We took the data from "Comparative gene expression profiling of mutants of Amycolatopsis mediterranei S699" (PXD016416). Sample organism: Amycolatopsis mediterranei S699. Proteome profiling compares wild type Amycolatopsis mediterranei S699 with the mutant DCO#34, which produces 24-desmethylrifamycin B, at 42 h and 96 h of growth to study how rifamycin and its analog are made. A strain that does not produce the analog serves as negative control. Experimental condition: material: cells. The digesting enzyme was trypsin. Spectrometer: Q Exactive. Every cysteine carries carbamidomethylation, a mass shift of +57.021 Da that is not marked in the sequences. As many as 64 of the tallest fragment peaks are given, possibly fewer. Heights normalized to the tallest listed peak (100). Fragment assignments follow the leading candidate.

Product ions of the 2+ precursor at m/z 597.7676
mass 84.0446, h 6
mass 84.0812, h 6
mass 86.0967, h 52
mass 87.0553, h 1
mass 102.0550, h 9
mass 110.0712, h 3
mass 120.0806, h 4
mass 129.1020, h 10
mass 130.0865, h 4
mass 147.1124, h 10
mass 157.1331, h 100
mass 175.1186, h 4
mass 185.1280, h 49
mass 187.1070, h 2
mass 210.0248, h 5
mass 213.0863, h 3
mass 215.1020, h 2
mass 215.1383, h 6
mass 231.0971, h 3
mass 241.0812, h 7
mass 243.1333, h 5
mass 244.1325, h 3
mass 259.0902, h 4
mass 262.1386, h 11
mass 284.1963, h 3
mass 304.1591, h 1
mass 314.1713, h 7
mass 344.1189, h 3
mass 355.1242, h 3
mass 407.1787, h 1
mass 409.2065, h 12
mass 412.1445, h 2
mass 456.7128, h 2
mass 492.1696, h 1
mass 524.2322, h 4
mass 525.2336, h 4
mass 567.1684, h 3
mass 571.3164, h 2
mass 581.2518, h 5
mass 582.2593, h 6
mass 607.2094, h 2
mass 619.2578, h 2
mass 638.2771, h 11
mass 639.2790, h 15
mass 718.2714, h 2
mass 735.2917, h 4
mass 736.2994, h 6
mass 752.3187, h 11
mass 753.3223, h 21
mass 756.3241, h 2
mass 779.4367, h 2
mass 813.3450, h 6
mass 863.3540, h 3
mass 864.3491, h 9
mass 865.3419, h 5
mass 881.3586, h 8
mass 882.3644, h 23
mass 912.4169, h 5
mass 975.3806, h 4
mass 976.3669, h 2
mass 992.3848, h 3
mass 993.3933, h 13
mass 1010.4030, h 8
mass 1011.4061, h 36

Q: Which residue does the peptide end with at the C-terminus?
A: Lysine, K.

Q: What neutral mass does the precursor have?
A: By the relation M = (m/z − 1.00728) × 2, M is 1193.521 Da.

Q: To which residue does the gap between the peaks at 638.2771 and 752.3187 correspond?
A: Observed difference: 114.0416. Matching residue: asparagine (N). Residue mass: 114.0429.

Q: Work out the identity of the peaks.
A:
y_1 +K: 147.11
y_2 +D: 262.14
y_3 +F: 409.21
y_4 +D: 524.23
y_5 +G: 581.25
y_6 +G: 638.28
y_7 +N: 752.32
y_8 +E: 881.36
y_9 +E: 1010.40
b_2 +AL: 185.13
b_3 +E: 314.17
y_1-18: 129.10
y_1-17: 130.09
y_7-17: 735.29
y_8-18: 863.35
y_9-18: 992.38
a_2: 157.13
int LE-28: 215.14
int EE-28: 231.10
int EE-18: 241.08
int LE: 243.13
int EE: 259.09
int NGGD: 344.12
E-18 immonium: 84.04
K-17 immonium: 84.08
L/I immonium: 86.10
N immonium: 87.06
E immonium: 102.06
F immonium: 120.08

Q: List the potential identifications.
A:
1. ALEENGGDFDK	99%
Likely co-fragmented peptide: ALVVGHADEER, 2+, precursor 598.31. Ions: y_1 175.12, b_3 284.20, y_2 304.16, y_6 756.32, y_7 813.35, y_8 912.42